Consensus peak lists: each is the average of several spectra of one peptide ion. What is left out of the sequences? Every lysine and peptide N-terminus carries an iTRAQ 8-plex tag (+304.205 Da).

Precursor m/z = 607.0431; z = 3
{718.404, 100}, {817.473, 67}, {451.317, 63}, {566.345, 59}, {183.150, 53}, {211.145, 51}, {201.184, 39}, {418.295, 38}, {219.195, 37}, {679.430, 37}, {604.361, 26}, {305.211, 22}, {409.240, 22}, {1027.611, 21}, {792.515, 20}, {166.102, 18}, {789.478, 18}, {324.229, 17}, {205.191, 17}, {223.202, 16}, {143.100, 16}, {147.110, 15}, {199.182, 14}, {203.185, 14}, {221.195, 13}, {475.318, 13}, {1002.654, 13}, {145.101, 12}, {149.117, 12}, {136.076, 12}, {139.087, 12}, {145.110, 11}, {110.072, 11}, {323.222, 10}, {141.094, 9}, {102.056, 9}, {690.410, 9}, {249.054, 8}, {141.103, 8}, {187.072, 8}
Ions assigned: 102.056 = Imm-E, 183.150 = internal PL-CO, 187.072 = internal GE, 211.145 = internal PL, 305.211 = whole tag, 324.229 = internal PLL, 418.295 = b1, 451.317 = y1, 475.318 = b2, 566.345 = y2, 604.361 = b3, 679.430 = y3, 690.410 = a4, 718.404 = b4, 789.478 = a5, 792.515 = y4, 817.473 = b5, 1002.654 = y6, 1027.611 = b7
Proposed peptides: {"LGENVPLLIDK": 0.99}
Explained intensity: 66%; Bonds covered: 9 of 10; Protein: Uncharacterized protein YibT (yibT, Q2M7R5); Protein positions: 4-14; Species: Escherichia coli

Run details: The sample was obtained from Escherichia coli. Fragmentation by HCD.